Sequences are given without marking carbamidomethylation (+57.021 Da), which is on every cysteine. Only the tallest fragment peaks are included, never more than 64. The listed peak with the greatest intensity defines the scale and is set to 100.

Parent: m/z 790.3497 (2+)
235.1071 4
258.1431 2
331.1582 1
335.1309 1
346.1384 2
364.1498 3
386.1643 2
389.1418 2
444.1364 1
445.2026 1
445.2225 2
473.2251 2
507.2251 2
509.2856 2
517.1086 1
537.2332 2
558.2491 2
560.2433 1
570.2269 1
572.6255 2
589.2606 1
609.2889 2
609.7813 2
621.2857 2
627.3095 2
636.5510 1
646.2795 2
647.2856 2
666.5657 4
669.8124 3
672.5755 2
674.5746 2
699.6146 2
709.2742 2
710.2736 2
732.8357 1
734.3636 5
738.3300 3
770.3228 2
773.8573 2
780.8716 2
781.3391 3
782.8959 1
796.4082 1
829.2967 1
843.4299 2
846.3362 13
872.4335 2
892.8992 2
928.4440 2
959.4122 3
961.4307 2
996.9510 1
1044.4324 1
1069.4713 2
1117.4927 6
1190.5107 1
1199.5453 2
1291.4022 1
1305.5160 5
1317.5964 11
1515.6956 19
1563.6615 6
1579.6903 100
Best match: DFTVSALHGDM[Oxidation]DQK (confidence 0.99)
PTMs: oxidation on M11
Monoisotopic mass: 1578.6984 Da
Error: -8.6 ppm
Intensity explained: 64%
Source protein: Eukaryotic initiation factor 4A-II (EIF4A2, Q3SZ65)
Organism: Bos taurus
Precursor neutral mass: 1578.685 Da
Assignments: 235.1071 [a2]; 258.1431 [y2-NH3]; 346.1384 [b3-H2O]; 364.1498 [b3]; 445.2026 [b4-H2O]; 507.2251 [y9-NH3 2+]; 537.2332 [y4]; 621.2857 [b6]; 709.2742 [y6]; 732.8357 [y13 2+]; 734.3636 [b7]; 781.3391 [parent-H2O 2+]; 829.2967 [y7-NH3]; 846.3362 [y7]; 928.4440 [b9]; 959.4122 [y8]; 1117.4927 [y10]; 1190.5107 [b11]; 1199.5453 [y11-NH3]; 1305.5160 [b12]; 1317.5964 [y12]; 1579.6903 [parent]

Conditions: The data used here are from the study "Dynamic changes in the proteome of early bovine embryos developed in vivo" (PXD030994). The sample derives from Bos taurus. Enzymatic digestion was performed using trypsin. The spectra were recorded on timsTOF Pro.